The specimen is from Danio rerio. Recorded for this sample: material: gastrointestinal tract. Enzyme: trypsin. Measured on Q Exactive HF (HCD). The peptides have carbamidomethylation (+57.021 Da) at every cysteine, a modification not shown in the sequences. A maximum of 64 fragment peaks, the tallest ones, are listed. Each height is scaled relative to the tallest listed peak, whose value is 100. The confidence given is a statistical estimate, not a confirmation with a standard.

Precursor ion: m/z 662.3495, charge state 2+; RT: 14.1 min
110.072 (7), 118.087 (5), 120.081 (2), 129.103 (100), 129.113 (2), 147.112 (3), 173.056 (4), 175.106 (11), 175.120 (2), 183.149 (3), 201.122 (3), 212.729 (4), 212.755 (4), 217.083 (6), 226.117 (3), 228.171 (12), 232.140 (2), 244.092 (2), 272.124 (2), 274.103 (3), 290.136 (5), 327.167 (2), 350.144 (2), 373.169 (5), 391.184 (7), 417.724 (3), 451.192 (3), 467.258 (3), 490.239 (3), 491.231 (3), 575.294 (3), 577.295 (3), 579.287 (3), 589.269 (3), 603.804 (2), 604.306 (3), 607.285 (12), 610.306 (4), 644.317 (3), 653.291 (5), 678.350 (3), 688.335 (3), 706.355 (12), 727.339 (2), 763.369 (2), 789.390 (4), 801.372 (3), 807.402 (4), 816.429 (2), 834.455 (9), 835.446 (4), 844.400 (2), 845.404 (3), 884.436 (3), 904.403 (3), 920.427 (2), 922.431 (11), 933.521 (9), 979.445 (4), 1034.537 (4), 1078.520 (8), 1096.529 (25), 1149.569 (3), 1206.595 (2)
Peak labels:
- 118.087: y1 +V
- 175.106: y2 +G
- 290.136: y3 +D
- 391.184: y4 +T
- 490.239: y5 +V
- 884.436: y9
- 1096.529: y11 +PD
- 228.171: b2 +VK
- 577.295: b5 +PDH
- 678.350: b6 +T
- 834.455: b8 +GV
- 417.724: b8^2
- 933.521: b9 +V
- 467.258: b9^2
- 1034.537: b10 +T
- 1149.569: b11 +D
- 575.294: b11^2
- 1206.595: b12 +G
- 603.804: b12^2
- 272.124: y3-H2O
- 373.169: y4-H2O
- 491.231: y10-H2O^2
- 1078.520: y11-H2O
- 604.306: y12-NH3^2
- 816.429: b8-H2O
- 274.103: internal TDG
- 350.144: internal PDH
- 451.192: internal PDHT
- 110.072: immonium H
Proposed peptide: VKPDHTGVVTDGV (firm, 99%)
Mods: none
Theoretical neutral mass: 1322.6830 Da
Precursor mass error: +1.1 ppm
Matched intensity: 40%
Bond coverage: 9 of 12
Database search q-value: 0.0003
Protein match: Electron transfer flavoprotein subunit beta (etfb, Q7ZV76)
Observed mass: 1322.684 Da
Specificity: one end was not made by the enzyme
Residues whose order the peaks leave open: V1-K2, P3-D4, G7-V8